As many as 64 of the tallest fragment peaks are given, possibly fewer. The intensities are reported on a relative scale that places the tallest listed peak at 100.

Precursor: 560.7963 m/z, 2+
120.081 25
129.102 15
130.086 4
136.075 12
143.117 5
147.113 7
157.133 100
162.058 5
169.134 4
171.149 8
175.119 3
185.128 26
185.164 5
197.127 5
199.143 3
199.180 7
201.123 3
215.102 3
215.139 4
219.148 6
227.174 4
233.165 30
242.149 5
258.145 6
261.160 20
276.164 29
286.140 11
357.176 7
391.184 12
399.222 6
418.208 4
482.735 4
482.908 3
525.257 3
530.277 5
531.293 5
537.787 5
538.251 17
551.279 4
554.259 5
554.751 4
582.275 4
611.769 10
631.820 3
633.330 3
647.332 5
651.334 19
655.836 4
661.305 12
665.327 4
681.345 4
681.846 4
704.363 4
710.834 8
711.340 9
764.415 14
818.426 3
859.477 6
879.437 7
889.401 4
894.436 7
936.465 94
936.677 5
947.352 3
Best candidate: AIGDILFDEK
Probability: 99%
Modifications: none
Molecular formula: C51H81N11O17
Calculated mass: 1119.5812 Da
Precursor mass error: -2.8 ppm
Matched intensity: 64%
Backbone bonds with an ion: 7 of 9
Source protein: Aminopeptidase (WMQ36_29340, A0ABV1DHB9)
Protein positions: 294-303
Protein's organism: Enterocloster hominis
Measured neutral mass: 1119.578 Da
Stretches of unproven order: A1-I2, D8-E9
Ion assignments: 120.08 Imm-F, 129.10 y1-H2O, 130.09 y1-NH3, 147.11 y1, 157.13 a2, 185.13 b2, 199.18 IL-CO internal, 227.17 IL internal, 233.17 LF-CO internal, 242.15 b3, 258.15 y2-H2O, 261.16 LF internal, 286.14 IGD internal, 357.18 b4, 391.18 y3, 399.22 IGDI internal, 538.25 y4, 651.33 y5, 764.42 y6, 879.44 y7, 936.47 y8

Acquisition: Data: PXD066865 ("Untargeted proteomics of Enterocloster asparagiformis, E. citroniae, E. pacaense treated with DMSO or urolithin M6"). Conditions of this sample: material: cell lysate; treatment: vehicle (DMSO); time: 4 h. Protein digestion was performed with trypsin. Spectra from Orbitrap Fusion.